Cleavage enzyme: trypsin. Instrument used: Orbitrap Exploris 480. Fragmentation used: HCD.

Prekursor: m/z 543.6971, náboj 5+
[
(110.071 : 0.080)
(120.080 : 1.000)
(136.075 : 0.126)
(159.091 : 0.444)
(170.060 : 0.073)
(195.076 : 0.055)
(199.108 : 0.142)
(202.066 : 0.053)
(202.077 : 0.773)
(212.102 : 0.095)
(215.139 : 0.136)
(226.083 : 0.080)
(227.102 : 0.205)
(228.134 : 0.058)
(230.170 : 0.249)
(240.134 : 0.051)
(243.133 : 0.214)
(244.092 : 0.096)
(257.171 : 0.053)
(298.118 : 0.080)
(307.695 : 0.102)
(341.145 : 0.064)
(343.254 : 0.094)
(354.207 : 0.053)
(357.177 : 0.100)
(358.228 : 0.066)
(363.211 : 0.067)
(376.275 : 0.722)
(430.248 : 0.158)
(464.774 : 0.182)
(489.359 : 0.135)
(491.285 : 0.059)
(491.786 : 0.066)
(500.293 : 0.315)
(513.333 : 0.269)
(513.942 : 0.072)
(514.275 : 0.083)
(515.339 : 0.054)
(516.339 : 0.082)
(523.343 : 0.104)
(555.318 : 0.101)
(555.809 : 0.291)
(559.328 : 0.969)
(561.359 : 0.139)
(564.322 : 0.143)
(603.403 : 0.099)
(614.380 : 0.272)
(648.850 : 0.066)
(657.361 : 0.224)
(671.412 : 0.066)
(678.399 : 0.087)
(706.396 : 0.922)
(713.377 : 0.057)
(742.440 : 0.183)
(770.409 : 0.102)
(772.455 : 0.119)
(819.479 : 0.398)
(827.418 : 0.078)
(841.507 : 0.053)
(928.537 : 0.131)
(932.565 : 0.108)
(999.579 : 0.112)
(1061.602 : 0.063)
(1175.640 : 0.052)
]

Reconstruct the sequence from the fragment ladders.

The precursor sits at m/z 543.6971 with charge 5+, so the neutral mass is 2713.449 Da.

From a start of water plus a proton (19.018), the y ions read from the C-terminal end:
y1 376.275: +357.257 = K(+229.16)
y2 513.333: +137.058 = H
y3 614.380: +101.047 = T
y4 742.440: +128.060 = Q
y5 841.507: +99.067 = V
y6 928.537: +87.030 = S
y7 999.579: +71.042 = A
Step from the last y ion to MH+: 1714.88 = an unresolved gap

b-ion ladder, read starting at the N-terminus, from a single proton (1.007):
b1 343.254: +342.247 = L/I with the terminal +229.16
b3 559.328: +216.074 = possibly D + T, or E + S (order not shown)
b4 706.396: +147.068 = F
b5 819.479: +113.083 = L/I
b6 932.565: +113.086 = L/I
b7 1061.602: +129.037 = E
b8 1175.640: +114.038 = N

b 1175.640 plus y 999.579 differs from the neutral mass plus two protons by 540.24 = an unresolved gap

What the steps support is [+229.1629]-L[216.074]FLLEN[540.24]ASVQTHK[+229.1629]; they leave the rest open. L stands for leucine or isoleucine, which have the same mass.

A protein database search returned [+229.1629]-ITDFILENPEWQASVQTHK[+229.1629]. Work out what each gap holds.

Gap 216.074 -> TD (216.075)
Gap 540.24 -> PEWQ (540.233)
The whole peptide comes to 2713.448 Da, against 2713.449 measured.

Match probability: 99%
Peak annotations: 110.071 [imm. H], 120.080 [imm. F], 159.091 [imm. W], 199.108 [int PE-CO], 212.102 [int NP], 215.139 [int LE-CO], 226.083 [int EN-H2O], 227.102 [int PE], 228.134 [int VQ], 230.170 [intact tag], 243.133 [int LE], 244.092 [int EN], 257.171 [y2++], 307.695 [y3++], 341.145 [int ENP], 343.254 [b1+], 357.177 [int LEN], 363.211 [y4-NH3++], 376.275 [y1+], 464.774 [y6++], 491.285 [y7-H2O++], 491.786 [y7-H2O++ iso1], 500.293 [y7++], 513.333 [y2+], 513.942 [y11+++], 514.275 [y11+++ iso1], 555.318 [y8-H2O++], 555.809 [y8-NH3++], 559.328 [b3+], 564.322 [y8++], 614.380 [y3+], 648.850 [y9-NH3++], 657.361 [y9++], 678.399 [a4+], 706.396 [b4+], 742.440 [y4+], 770.409 [y11++], 819.479 [b5+], 841.507 [y5+], 928.537 [y6+], 932.565 [b6+], 999.579 [y7+], 1061.602 [b7+], 1175.640 [b8+]